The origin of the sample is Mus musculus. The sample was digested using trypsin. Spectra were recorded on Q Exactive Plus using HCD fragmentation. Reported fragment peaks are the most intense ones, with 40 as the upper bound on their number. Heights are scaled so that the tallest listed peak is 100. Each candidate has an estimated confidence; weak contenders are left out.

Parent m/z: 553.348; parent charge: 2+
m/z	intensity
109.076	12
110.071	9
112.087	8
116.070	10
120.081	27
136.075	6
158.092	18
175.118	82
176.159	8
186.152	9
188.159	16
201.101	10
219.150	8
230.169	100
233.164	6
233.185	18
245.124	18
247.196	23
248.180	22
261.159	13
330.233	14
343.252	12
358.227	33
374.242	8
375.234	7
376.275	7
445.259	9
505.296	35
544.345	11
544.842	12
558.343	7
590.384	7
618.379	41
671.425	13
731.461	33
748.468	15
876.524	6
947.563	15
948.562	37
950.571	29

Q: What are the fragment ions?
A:
y1: 175.118
y3: 375.234
y6: 748.468
b1: 358.227
b2: 505.296
b3: 618.379
b4: 731.461
y1-NH3: 158.092
y2-NH3: 245.124
a1: 330.233
a3: 590.384
precursor-H2O^2: 544.345
internal-FL-CO: 233.164
internal-FL: 261.159
internal-FLL: 374.242
R-NH3 immonium: 112.087
F immonium: 120.081
cleaved tag: 230.169
precursor-H2O^2 iso1: 544.842

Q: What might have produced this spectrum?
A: [TMT6plex]-QFLLLSR (0.98)

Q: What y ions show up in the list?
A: y1, y3 and y6.

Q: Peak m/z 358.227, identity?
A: Peak at m/z 358.227, assigned b1: the first residue (Q), charge 1+.

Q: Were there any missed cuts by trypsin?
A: The peptide contains none.